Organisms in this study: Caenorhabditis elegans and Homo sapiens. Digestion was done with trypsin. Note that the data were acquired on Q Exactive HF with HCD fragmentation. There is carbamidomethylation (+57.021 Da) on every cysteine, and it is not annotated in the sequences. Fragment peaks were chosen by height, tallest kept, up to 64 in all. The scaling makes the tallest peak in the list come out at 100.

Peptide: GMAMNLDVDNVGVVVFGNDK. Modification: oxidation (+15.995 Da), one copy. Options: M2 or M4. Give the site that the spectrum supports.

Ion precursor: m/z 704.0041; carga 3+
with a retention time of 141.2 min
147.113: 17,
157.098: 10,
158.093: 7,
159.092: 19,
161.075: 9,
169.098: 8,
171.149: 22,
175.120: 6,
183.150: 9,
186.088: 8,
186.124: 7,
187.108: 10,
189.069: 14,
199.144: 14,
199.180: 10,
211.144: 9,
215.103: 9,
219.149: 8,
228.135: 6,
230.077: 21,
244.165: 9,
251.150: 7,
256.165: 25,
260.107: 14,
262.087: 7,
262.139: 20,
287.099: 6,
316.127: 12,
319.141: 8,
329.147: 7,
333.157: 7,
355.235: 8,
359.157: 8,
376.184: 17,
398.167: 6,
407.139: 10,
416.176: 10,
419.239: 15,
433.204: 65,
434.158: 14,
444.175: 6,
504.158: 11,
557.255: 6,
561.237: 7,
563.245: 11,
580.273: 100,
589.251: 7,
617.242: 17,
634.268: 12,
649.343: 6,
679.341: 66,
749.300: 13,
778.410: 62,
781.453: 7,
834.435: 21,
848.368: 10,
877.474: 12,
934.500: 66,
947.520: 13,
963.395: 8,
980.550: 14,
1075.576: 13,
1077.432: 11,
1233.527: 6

M4 is the modified position, so the peptide reads GMAM(+15.99)NLDVDNVGVVVFGNDK. b2 at 189.069 and b3 at 260.107 can be explained by M4 but not by M2.

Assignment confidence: 99%
Fragment matches: 147.113: y1 | 262.139: y2 | 376.184: y3 | 433.204: y4 | 580.273: y5 | 679.341: y6 | 778.410: y7 | 877.474: y8 | 934.500: y9 | 189.069: b2 | 260.107: b3 | 407.139: b4 | 634.268: b6 | 749.300: b7 | 848.368: b8 | 963.395: b9 | 1077.432: b10 | 1233.527: b12 | 359.157: y3-NH3 | 416.176: y4-NH3 | 563.245: y5-NH3 | 504.158: b5-NH3 | 617.242: b6-NH3 | 161.075: a2 | 157.098: int. VG | 171.149: int. VV-CO | 187.108: int. DV-CO | 199.144: int. VV | 215.103: int. DV | 228.135: int. NL | 230.077: int. DN | 256.165: int. VGV | 262.087: int. M(+15.99)N | 287.099: int. GND | 319.141: int. FGN | 329.147: int. VDN | 355.235: int. VGVV | 444.175: int. DVDN